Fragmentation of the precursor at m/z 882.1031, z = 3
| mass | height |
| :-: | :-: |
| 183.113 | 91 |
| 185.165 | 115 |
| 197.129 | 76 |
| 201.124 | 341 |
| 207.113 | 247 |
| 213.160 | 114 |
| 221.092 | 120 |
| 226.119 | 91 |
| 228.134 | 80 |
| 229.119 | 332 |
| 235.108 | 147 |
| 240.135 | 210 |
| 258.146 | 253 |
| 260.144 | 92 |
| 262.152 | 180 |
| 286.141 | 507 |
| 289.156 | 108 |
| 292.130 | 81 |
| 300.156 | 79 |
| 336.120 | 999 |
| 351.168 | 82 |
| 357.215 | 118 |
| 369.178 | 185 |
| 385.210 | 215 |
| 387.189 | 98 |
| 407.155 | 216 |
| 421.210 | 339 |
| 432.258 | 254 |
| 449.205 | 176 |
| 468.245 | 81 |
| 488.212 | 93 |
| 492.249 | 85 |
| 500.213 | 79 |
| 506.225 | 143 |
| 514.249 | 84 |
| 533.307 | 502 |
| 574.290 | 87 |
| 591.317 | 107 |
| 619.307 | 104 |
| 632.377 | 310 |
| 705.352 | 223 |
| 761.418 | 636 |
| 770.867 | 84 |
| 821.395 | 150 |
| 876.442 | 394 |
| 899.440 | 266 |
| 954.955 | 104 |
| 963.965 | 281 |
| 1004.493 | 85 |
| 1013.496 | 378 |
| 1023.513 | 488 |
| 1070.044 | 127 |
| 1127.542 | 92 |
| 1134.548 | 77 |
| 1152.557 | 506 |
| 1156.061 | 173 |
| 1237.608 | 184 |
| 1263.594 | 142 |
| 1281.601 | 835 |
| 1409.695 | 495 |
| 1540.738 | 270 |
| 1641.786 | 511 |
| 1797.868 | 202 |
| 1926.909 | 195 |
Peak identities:
y2: 262.152
y4: 432.258
y5: 533.307
y6: 632.377
y7: 761.418
y8: 876.442
y9: 1023.513
y10: 1152.557
y11: 1281.601
y12: 1409.695
y12++: 705.352
y13: 1540.738
y13++: 770.867
y14: 1641.786
y14++: 821.395
y16: 1797.868
y16++: 899.440
y17: 1926.909
y17++: 963.965
y18++: 1013.496
y19++: 1070.044
y20++: 1127.542
y21++: 1156.061
y22++: 1237.608
b5: 506.225
b6: 619.307
y10-H2O: 1134.548
y11-H2O: 1263.594
y17-H2O++: 954.955
y18-H2O++: 1004.493
b5-H2O: 488.212
a6: 591.317
int VT-H2O: 183.113
int IV-CO: 185.165
int VT: 201.124
int AY-CO: 207.113
int IV: 213.160
int YG: 221.092
int DI: 229.119
int AY: 235.108
int KE-H2O: 240.135
int KE: 258.146
int MK: 260.144
int GDI: 286.141
int AYG: 292.130
int YGD: 336.120
int KEE-H2O: 369.178
int GDIV: 385.210
int KEE: 387.189
int AYGD: 407.155
int YGDI: 449.205
Sequences that fit:
  VAYGDIVEGVTMKEEFDEVTGLSR | very strong
Chemical formula: C115H182N28O41S
Theoretical neutral mass: 2643.2738 Da
Precursor mass error: +5.2 ppm
Bond coverage: 19 of 23
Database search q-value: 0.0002
Protein's organism: Nitrospira moscoviensis
Measured neutral mass: 2643.287 Da
Residues the ladder does not order: V1-A2, G9-V10, G21-L22, S23-R24

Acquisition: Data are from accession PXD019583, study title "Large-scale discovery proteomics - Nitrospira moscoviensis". The analysed material came from Nitrospira moscoviensis. Experimental condition: strain: M-1; genome: NZ_CP011801.1; material: cells; medium: NOB mineral salts medium with nitrite; setting: membrane bioreactor, steady state; extract: membrane protein fraction (DDM solubilised). Peptides were generated by digestion with trypsin. Analysis was carried out on Q Exactive.